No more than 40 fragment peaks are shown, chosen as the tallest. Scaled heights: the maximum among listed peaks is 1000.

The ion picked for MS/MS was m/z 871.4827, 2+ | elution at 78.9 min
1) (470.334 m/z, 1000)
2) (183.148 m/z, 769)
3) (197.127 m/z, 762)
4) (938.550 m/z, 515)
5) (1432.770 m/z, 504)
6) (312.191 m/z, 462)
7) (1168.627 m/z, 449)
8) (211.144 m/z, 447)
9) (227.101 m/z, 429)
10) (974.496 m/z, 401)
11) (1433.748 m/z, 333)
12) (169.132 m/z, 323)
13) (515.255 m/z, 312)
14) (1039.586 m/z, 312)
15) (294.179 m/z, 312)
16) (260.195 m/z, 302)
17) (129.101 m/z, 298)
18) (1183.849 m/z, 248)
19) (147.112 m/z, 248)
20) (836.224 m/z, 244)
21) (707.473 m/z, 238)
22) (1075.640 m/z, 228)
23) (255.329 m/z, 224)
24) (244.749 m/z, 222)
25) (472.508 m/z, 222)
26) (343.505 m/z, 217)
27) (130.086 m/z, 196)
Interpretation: VPITYETPELEPILK 99%
Elemental formula: C82H132N16O25
Monoisotopic mass: 1740.9550 Da
Share of listed intensity explained: 72%
Neutral mass: 1740.951 Da
Order taken from the database: V1-P2, T4-Y5, P8-E11, P12-I13
Fragment annotation:
- y1-H2O+, 129.101
- y1-NH3+, 130.086
- y1+, 147.112
- a2+, 169.132
- internal PI-CO, 183.148
- b2+, 197.127
- internal PI, 211.144
- internal PE, 227.101
- y2+, 260.195
- internal PIT-H2O, 294.179
- internal PIT, 312.191
- y4+, 470.334
- y8+, 938.550
- y9+, 1039.586
- y10+, 1168.627
- y12+, 1432.770

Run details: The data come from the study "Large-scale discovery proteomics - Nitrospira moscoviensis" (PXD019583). Taxonomy: Nitrospira moscoviensis. Sample conditions: run type: fraction series; strain: M-1; genome: NZ_CP011801.1; material: cells; medium: NOB mineral salts medium with nitrite; setting: membrane bioreactor, steady state; extract: soluble protein fraction, high pH reversed-phase fractionated; fraction: high pH fraction 4. For digestion, trypsin was used. Note that the instrument was Q Exactive.